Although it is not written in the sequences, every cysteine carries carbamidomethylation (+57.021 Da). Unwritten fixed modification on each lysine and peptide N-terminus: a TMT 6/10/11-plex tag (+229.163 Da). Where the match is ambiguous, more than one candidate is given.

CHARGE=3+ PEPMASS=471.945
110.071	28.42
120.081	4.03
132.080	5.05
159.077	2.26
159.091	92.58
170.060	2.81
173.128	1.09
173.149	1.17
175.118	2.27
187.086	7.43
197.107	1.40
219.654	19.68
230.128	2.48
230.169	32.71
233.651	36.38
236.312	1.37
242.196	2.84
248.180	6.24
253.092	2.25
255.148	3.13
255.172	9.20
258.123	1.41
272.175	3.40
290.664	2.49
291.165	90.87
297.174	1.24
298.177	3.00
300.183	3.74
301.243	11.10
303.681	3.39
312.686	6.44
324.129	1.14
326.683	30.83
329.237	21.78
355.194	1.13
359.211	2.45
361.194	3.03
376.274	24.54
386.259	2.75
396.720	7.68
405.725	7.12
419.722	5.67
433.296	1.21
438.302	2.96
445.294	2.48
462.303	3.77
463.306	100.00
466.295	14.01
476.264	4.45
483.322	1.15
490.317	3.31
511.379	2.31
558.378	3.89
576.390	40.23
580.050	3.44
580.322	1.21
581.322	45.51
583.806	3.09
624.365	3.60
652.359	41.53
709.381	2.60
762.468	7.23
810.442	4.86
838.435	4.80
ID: VHDAWLSK [99%]
Monoisotopic mass: 1412.8182 Da
Explained intensity: 82%
Backbone bonds with an ion: 7 of 7
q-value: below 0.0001
Species: Mus musculus
Order not shown by the fragments: none
Matched peaks: immonium H at 110.071, immonium W at 159.091, int AW-CO at 230.128, intact tag at 230.169, b2++ at 233.651, int HD at 253.092, int AW at 258.123, b3++ at 291.165, a1+ at 301.243, int HDA at 324.129, b4++ at 326.683, b1+ at 329.237, y1+ at 376.274, b5++ at 419.722, a2+ at 438.302, y2-H2O+ at 445.294, y2+ at 463.306, b2+ at 466.295, b6++ at 476.264, y3-H2O+ at 558.378, y3+ at 576.390, b3+ at 581.322, a4+ at 624.365, b4+ at 652.359, y4+ at 762.468, a5+ at 810.442, b5+ at 838.435

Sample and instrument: This one is from Mus musculus. The protease used was trypsin. The instrument in this experiment was Q Exactive Plus; ions were fragmented by HCD.